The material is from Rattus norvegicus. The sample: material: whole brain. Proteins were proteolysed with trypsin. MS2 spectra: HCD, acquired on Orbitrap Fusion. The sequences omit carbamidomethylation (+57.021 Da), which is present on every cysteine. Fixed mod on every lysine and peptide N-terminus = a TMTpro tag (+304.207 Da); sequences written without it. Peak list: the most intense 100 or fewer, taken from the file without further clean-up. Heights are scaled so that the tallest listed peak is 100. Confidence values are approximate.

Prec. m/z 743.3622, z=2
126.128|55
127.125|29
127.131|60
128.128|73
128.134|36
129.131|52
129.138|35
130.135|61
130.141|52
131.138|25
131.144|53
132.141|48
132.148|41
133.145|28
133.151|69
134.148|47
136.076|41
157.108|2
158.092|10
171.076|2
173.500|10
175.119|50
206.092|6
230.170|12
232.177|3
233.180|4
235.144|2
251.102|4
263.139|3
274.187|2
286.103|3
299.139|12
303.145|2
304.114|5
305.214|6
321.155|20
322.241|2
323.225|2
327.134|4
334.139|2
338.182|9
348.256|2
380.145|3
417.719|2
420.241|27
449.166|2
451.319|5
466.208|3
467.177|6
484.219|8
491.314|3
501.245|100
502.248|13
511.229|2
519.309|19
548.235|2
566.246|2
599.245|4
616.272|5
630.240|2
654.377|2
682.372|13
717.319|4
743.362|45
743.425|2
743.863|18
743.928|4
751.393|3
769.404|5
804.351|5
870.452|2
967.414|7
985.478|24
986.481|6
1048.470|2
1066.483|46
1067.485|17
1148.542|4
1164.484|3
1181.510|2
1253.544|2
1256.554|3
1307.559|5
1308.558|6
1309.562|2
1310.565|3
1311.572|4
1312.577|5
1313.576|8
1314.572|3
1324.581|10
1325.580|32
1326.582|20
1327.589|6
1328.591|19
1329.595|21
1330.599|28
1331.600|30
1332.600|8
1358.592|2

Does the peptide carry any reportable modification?
The answer is no.

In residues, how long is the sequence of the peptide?
Its length is 9 residues.

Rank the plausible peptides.
1. DVYSTDYYR 99%

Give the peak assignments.
126.13 (tag reporter) | 127.13 (tag reporter) | 127.13 (tag reporter) | 128.13 (tag reporter) | 128.13 (tag reporter) | 129.13 (tag reporter) | 129.14 (tag reporter) | 130.14 (tag reporter) | 130.14 (tag reporter) | 131.14 (tag reporter) | 131.14 (tag reporter) | 132.14 (tag reporter) | 132.15 (tag reporter) | 133.15 (tag reporter) | 133.15 (tag reporter) | 134.15 (tag reporter) | 136.08 (imm(Y)) | 157.11 (y1-H2O) | 158.09 (y1-NH3) | 175.12 (y1) | 235.14 (internal VY-CO) | 251.10 (internal YS) | 263.14 (internal VY) | 286.10 (internal STD-H2O) | 299.14 (internal YY-CO) | 304.11 (internal STD) | 305.21 (whole tag) | 321.16 (y2-NH3) | 327.13 (internal YY) | 338.18 (y2) | 380.15 (internal TDY) | 420.24 (b1) | 467.18 (internal YSTD) | 491.31 (a2) | 501.25 (y3) | 502.25 (y3 iso1) | 519.31 (b2) | 599.25 (y4-NH3) | 616.27 (y4) | 654.38 (a3) | 682.37 (b3) | 717.32 (y5) | 743.36 (p^2) | 743.86 (p^2 iso1) | 751.39 (b4-H2O) | 769.40 (b4) | 804.35 (y6) | 870.45 (b5) | 967.41 (y7) | 985.48 (b6) | 986.48 (b6 iso1) | 1048.47 (y8-H2O) | 1066.48 (y8) | 1067.49 (y8 iso1) | 1148.54 (b7)